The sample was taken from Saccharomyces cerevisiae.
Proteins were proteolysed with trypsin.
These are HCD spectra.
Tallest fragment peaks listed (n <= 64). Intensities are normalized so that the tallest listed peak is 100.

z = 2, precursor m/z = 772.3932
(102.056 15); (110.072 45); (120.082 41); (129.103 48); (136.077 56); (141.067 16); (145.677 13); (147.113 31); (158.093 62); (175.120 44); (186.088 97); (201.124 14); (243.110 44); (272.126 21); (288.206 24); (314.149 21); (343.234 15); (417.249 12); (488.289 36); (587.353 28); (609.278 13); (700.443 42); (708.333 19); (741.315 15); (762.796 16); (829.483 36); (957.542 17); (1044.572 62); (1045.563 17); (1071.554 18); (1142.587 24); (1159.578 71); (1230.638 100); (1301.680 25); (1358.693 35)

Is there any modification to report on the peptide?
No.

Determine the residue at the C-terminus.
Arginine, symbol R.

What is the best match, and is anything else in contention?
NAGAADSQELVAEIR (firm)

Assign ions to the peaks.
175.12: y1 +R, 288.21: y2 +I, 417.25: y3 +E, 488.29: y4 +A, 587.35: y5 +V, 700.44: y6 +L, 829.48: y7 +E, 957.54: y8 +Q, 1044.57: y9 +S, 1230.64: y11 +AD, 1301.68: y12 +A, 1358.69: y13 +G, 186.09: b2 +NA, 243.11: b3 +G, 314.15: b4 +A, 1142.59: y10-NH3, 158.09: a2, 102.06: immonium E

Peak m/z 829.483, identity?
The signal at m/z 829.483 is annotated y7: the last 7 residues (ELVAEIR), charge 1+.

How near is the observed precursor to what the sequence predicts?
Error in ppm: +5.2 (calculated m/z 772.3892).

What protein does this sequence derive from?
Acetolactate synthase small subunit, mitochondrial (ILV6, P25605), residues 186 to 200.

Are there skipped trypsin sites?
No missed sites.